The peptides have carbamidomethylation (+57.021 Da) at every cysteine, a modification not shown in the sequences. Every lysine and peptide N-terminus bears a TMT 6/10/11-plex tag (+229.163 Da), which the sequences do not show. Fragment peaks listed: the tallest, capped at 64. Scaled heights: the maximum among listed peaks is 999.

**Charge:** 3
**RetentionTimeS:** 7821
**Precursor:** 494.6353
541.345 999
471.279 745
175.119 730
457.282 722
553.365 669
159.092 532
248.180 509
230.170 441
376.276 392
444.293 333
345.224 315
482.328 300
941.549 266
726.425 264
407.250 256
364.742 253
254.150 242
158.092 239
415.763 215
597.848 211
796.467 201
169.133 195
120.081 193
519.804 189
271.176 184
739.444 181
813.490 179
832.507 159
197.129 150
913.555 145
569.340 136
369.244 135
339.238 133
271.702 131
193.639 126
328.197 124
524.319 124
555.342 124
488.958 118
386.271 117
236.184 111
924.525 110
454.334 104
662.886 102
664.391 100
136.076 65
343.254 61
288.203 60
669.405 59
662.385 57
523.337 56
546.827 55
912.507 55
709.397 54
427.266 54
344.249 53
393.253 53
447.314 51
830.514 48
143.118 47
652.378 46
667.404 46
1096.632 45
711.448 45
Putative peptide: RLAWGQPVGLR (prob. 0.99)
Modifications: only the fixed ones | Elemental formula: C65[13C]4H113N20[15N]O15 | Mass error: +0.8 ppm | Backbone bonds with an ion: 9 of 10 | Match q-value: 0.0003 | Protein match: Glutamine--tRNA ligase (QARS1, P47897) | Residues: 629-639 | Species: Homo sapiens
Assigned peaks:
mz,ion
175.119,y1
288.203,y2
345.224,y3
444.293,y4
541.345,y5
271.176,y5++
669.405,y6
726.425,y7
912.507,y8
1096.632,y10
386.271,b1
193.639,b1++
813.490,b5
407.250,b5++
941.549,b6
471.279,b6++
519.804,b7++
569.340,b8++
597.848,b9++
158.092,y1-NH3
328.197,y3-NH3
427.266,y4-NH3
524.319,y5-NH3
652.378,y6-NH3
709.397,y7-NH3
482.328,b2-NH3
553.365,b3-NH3
739.444,b4-NH3
796.467,b5-NH3
924.525,b6-NH3
913.555,a6
488.958,prec-NH3+++
169.133,internal-PV-CO
197.129,internal-PV
254.150,internal-PVG
159.092,imm W
230.170,tag ion

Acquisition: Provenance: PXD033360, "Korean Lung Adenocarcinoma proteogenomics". Sample from Homo sapiens. Protease used: trypsin. How were the spectra acquired? On Q Exactive, using HCD.